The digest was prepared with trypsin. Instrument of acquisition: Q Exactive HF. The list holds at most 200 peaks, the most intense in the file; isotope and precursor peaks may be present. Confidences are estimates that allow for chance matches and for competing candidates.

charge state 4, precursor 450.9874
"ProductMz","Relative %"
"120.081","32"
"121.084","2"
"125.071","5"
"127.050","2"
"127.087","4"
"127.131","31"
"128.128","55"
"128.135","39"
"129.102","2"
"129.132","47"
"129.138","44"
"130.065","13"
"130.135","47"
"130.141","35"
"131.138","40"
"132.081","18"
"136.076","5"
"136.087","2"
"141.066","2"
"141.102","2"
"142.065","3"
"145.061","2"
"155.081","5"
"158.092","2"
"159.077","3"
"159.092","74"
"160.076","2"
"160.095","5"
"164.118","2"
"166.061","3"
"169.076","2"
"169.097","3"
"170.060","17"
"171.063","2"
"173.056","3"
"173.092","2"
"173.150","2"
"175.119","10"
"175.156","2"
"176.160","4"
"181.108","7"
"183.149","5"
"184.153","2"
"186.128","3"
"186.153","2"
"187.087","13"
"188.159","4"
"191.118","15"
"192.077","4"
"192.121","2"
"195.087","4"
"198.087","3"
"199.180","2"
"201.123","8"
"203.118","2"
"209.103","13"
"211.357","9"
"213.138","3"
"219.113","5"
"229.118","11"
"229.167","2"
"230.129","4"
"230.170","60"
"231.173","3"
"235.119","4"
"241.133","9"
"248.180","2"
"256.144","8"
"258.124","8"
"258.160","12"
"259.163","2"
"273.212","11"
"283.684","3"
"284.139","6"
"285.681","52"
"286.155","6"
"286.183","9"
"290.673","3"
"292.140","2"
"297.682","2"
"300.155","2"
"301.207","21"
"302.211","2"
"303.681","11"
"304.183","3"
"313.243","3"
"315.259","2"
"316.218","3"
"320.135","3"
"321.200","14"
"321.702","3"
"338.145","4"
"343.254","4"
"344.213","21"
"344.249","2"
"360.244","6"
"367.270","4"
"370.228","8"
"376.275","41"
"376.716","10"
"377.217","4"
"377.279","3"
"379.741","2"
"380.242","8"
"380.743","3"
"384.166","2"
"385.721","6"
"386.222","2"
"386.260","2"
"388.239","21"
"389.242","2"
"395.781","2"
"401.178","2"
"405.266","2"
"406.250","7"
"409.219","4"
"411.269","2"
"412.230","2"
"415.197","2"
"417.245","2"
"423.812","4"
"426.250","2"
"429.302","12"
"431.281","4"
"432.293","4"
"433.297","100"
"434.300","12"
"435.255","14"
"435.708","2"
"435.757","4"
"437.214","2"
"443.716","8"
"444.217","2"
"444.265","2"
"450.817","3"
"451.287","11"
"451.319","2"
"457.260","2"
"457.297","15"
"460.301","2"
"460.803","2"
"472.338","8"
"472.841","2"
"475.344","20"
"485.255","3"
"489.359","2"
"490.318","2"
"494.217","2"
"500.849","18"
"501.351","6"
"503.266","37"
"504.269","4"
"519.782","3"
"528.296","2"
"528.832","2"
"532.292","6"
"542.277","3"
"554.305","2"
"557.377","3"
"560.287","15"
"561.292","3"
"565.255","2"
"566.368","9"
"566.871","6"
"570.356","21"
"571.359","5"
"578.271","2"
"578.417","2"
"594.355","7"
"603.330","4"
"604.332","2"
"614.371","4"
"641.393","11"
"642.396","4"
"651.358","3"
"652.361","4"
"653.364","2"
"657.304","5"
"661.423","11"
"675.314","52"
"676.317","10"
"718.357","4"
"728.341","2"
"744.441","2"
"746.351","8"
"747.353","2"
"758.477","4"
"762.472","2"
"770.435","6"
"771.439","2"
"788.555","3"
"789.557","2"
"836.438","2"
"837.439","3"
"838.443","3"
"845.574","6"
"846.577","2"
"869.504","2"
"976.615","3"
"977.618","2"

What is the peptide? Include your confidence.
[TMT6plex]-ASN[Deamidated]GDAWVEAHGK[TMT6plex] (confident)

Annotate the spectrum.
127.131 reporter ion, 128.128 reporter ion, 128.135 reporter ion, 129.132 reporter ion, 129.138 reporter ion, 130.135 reporter ion, 130.141 reporter ion, 131.138 reporter ion, 145.061 int. N[Deamidated]G-28, 159.092 imm(W), 160.095 imm(W) M+1, 173.056 int. N[Deamidated]G, 181.108 int. AH-28, 195.087 int. HG, 201.123 int. VE-28, 209.103 int. AH, 229.118 int. VE, 230.129 int. AW-28, 230.170 cleaved tag, 231.173 cleaved tag M+1, 258.124 int. AW, 258.160 int. WV-28, 259.163 int. WV-28 M+1, 273.212 a1, 285.681 y3(2+), 286.155 int. WV, 286.183 y3(2+) M+1, 300.155 int. VEA, 301.207 b1, 302.211 b1 M+1, 320.135 int. EAH-18, 321.200 y4(2+), 321.702 y4(2+) M+1, 338.145 int. EAH, 360.244 a2, 370.228 b2-18, 376.275 y1, 376.716 y5-18(2+), 377.217 y5-18(2+) M+1, 377.279 y1 M+1, 385.721 y5(2+), 386.222 y5(2+) M+1, 388.239 b2, 389.242 b2 M+1, 415.197 int. WVE, 426.250 y6-18(2+), 433.297 y2, 434.300 y2 M+1, 435.255 y6(2+), 435.757 y6(2+) M+1, 437.214 int. VEAH, 485.255 b3-18, 503.266 b3, 504.269 b3 M+1, 519.782 y7-17(2+), 528.296 y7(2+), 532.292 a4, 542.277 b4-18, 560.287 b4, 561.292 b4 M+1, 570.356 y3, 571.359 y3 M+1, 641.393 y4, 642.396 y4 M+1, 657.304 b5-18, 675.314 b5, 676.317 b5 M+1, 718.357 a6, 728.341 b6-18, 746.351 b6, 747.353 b6 M+1, 770.435 y5, 771.439 y5 M+1, 869.504 y6